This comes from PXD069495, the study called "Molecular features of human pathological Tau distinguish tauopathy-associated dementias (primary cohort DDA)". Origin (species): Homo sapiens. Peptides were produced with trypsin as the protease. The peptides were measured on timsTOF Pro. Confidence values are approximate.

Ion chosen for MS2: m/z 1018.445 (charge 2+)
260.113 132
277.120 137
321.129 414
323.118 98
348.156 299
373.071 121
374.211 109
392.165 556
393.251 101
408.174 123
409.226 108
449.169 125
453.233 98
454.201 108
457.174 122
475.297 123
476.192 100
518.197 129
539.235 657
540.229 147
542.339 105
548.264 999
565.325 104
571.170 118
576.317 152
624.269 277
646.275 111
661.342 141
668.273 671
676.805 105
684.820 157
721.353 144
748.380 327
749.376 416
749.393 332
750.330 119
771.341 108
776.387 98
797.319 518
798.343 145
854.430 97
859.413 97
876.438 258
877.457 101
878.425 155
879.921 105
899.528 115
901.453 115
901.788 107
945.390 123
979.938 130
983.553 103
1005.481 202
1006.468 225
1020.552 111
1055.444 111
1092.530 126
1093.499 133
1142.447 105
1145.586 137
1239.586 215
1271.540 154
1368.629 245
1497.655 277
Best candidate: [Acetyl]-MFAFEEFSEQSIC[Propionamide]QAR (firm)
PTMs: acetylation on the N-terminus and propionamide on C13
Chemical formula: C89H130N22O29S2
Monoisotopic mass: 2034.8815 Da
Explained intensity: 52%
Source protein: Isoform 3 of Ena/VASP-like protein (EVL, Q9UI08-3)
Location: 1-16
Taxon: Homo sapiens
Order not fixed by the main ion series: M1-F2, Q14-R16
Assigned peaks: y4 = 548.264; b5 = 668.273; b4 = 539.235; b3 = 392.165; b6 = 797.319; b2 = 321.129; y6 = 748.380; internal-AFE = 348.156; y12 = 1497.655; y7 = 876.438; y11 = 1368.629; y10 = 1239.586; y8 = 1005.481; y11²⁺ = 684.820; y5 = 661.342; internal-FE = 277.120; y9 = 1092.530; y3 = 374.211; b9-H2O = 1142.447; y7-NH3 = 859.413